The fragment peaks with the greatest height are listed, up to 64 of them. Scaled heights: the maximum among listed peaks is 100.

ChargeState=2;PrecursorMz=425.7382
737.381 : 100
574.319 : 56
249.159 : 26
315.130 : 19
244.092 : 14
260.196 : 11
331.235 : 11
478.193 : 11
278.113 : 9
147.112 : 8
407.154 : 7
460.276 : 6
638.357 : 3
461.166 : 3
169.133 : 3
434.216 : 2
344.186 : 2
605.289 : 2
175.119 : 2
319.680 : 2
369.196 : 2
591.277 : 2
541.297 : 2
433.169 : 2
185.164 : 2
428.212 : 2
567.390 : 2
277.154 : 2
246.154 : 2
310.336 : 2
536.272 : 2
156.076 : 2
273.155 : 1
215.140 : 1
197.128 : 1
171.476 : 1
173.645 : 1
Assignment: LYNEALK
Reliability: 50%
Alternative assignments: IYNEALK (prob. 50%)
The I/L forms fit the peaks equally well.
Ions assigned under the best match: 147.112 y1; 244.092 int. NE; 249.159 a2; 260.196 y2; 277.154 b2; 278.113 int. YN; 315.130 int. NEA; 331.235 y3; 369.196 y6 2+; 407.154 int. YNE; 428.212 int. NEAL; 460.276 y4; 478.193 int. YNEA; 574.319 y5; 591.277 b5; 737.381 y6

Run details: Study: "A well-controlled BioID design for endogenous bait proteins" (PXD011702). Sampled organism(s): Homo sapiens. Experimental condition: strain: HCT116; material: cells; treatment: doxorubicin and biotin; dose: doxorubicin 1 µM; biotin 50 µM; time: 24 h; medium: McCoy's 5A with dialyzed FBS; extract: streptavidin enrichment of biotinylated proteins. Protease for the digest: trypsin. MS used: Q Exactive. Where isotope peaks gave a fragment's charge, it was converted to its singly charged m/z.